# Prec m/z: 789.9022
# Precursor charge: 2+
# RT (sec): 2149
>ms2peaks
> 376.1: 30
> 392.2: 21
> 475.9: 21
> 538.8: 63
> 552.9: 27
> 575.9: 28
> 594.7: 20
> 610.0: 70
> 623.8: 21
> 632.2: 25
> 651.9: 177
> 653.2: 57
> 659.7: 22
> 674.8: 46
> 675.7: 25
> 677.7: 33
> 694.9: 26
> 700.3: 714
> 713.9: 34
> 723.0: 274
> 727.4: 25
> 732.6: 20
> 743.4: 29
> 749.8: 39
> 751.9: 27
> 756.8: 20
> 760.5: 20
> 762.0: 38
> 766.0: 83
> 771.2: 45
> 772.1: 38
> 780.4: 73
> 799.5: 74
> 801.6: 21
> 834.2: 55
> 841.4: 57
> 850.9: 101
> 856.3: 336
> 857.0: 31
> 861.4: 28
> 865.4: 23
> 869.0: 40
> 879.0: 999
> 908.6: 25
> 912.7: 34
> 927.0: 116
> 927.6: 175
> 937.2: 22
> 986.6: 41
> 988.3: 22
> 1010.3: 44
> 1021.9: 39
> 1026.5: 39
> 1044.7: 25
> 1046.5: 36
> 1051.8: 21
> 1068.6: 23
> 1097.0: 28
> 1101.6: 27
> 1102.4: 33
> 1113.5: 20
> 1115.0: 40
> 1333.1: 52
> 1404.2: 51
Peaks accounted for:
700.3 → y6
799.5 → y7
856.3 → y8
927.6 → y9
1026.5 → y10
723.0 → b6
780.4 → b7
879.0 → b8
861.4 → b8-H2O
651.9 → y12++ or b5
Proposed sequence: IM(diox)FEVAGVPEEVAR
ID confidence: 35%
Lower-ranked matches: another sequence or form (prob. 65%)

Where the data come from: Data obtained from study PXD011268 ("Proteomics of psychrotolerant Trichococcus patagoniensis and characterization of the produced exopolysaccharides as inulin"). Organism: Trichococcus patagoniensis. Conditions of this sample: strain: DSM 18806T; material: cells; treatment: growth at 0 °C; extract: French press lysate, in-gel tryptic digest; fraction: gel slice d. Peptides were generated by digestion with trypsin. Instrument and fragmentation method: LTQ Orbitrap, CID. Fragment m/z values are accurate only to about 0.5.